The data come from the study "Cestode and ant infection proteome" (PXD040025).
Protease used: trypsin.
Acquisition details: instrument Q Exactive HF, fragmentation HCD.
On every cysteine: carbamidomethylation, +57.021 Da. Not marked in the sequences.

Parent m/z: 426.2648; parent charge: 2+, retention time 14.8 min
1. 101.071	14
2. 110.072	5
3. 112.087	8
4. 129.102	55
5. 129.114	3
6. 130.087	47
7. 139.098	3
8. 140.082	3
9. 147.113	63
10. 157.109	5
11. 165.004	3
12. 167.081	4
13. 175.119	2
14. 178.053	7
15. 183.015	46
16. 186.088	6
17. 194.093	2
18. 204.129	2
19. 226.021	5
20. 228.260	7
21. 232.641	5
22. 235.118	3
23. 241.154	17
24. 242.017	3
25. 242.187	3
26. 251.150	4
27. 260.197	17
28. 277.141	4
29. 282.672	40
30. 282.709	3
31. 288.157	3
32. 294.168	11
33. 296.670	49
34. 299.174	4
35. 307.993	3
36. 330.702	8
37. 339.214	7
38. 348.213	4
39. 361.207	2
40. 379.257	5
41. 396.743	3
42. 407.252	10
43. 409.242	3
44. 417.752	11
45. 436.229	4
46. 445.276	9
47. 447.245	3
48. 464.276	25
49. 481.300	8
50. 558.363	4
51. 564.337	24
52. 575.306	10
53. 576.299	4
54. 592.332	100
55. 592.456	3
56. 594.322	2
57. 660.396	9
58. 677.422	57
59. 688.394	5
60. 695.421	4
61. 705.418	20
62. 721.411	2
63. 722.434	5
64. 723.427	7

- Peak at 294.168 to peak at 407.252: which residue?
  The two peaks differ by 113.084; this matches leucine or isoleucine (L/I), residue mass 113.084.

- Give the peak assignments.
  592.332 is b5, 147.113 is y1, 677.422 is a6, 129.102 is y1-18, 296.670 is b5(2+), 130.087 is y1-17, 464.276 is b4, 564.337 is a5, 705.418 is b6, 260.197 is y2, 101.071 is imm(Q), 417.752 is precursor-17(2+), 294.168 is b2, 407.252 is b3, 575.306 is b5-17, 445.276 is y4, 112.087 is imm(R-17), 186.088 is internal-GQ, 232.641 is b4(2+), 379.257 is a3, 110.072 is imm(H), 688.394 is b6-17, 299.174 is internal-LGQ, 348.213 is y6(2+), 558.363 is y5, 251.150 is internal-HL, 436.229 is internal-HLGQ, 277.141 is b2-17, 695.421 is y6, 129.114 is a1, 447.245 is b4-17, 242.187 is y2-18, 288.157 is b5-17(2+)

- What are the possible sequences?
  RHLGQIK
Conf.: secure, 99%

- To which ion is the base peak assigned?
  m/z 592.332 is identified as b5, representing the first 5 residues (RHLGQ), charge 1+.